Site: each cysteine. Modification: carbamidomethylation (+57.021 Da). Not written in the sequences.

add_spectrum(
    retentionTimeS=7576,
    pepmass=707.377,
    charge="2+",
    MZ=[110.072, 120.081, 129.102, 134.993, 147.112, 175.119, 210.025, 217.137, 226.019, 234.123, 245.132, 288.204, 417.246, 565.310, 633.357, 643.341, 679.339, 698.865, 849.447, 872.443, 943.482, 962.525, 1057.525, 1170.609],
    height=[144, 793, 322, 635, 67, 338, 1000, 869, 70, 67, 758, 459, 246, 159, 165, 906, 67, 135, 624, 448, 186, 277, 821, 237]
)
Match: KGEHLAVFDELR 0.99
Formula: C63H100N18O19
Bond coverage: 6 of 11
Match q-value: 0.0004
Source protein: UvrABC system protein A (uvrA, Q88QK7)
Protein positions: 159-170
Taxon: Pseudomonas putida
Precursor neutral mass: 1412.739 Da
Peak annotations: 110.072 (Imm-H) | 120.081 (Imm-F) | 175.119 (y1) | 288.204 (y2) | 417.246 (y3) | 565.310 (b5) | 679.339 (y5) | 698.865 (p-NH3²⁺) | 849.447 (y7) | 962.525 (y8)

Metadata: Taxon: Pseudomonas putida KT2440. Conditions of this sample: strain: PaW85 (KT2440 isogenic); material: whole cells; genotype: truA deletion; medium: M9 glucose + casamino acids; time: mid-log phase. Protease for the digest: trypsin. The instrument used was LTQ Orbitrap XL.